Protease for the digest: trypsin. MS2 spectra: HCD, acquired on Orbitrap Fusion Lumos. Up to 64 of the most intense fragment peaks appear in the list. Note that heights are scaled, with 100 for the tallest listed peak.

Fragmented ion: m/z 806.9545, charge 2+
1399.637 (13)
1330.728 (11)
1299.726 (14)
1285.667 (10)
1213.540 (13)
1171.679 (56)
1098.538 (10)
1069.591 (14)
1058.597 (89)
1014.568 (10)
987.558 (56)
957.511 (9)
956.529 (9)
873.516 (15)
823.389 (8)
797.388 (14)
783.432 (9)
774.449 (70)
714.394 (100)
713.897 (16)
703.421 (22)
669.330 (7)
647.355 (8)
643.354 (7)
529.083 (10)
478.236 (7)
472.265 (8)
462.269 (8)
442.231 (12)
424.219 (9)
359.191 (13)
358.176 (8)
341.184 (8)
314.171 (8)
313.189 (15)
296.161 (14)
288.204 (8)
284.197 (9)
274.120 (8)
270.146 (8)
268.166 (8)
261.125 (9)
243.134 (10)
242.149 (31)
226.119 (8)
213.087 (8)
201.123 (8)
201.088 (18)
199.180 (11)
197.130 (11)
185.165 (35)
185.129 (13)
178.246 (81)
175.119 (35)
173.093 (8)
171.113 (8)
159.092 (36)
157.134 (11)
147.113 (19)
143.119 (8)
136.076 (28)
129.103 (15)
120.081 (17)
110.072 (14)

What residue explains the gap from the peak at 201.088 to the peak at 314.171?
Difference 113.083, in line with leucine or isoleucine (L/I) (residue mass 113.084).

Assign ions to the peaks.
| m/z | ion |
|---|---|
| 173.093 | a2 |
| 175.119 | y1 |
| 201.088 | b2 |
| 242.149 | internal-GAL |
| 296.161 | b3-H2O |
| 313.189 | internal-ALQ |
| 314.171 | b3 |
| 424.219 | b4-H2O |
| 442.231 | b4 |
| 462.269 | y4 |
| 774.449 | y8 |
| 873.516 | y9 |
| 987.558 | y10 |
| 1058.597 | y11 |
| 1171.679 | y12 |
| 1299.726 | y13 |

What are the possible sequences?
EALQIANVAGALSVTR (confidence 0.99)

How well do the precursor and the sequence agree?
Calculated m/z: 806.9545; error: 0.0 ppm.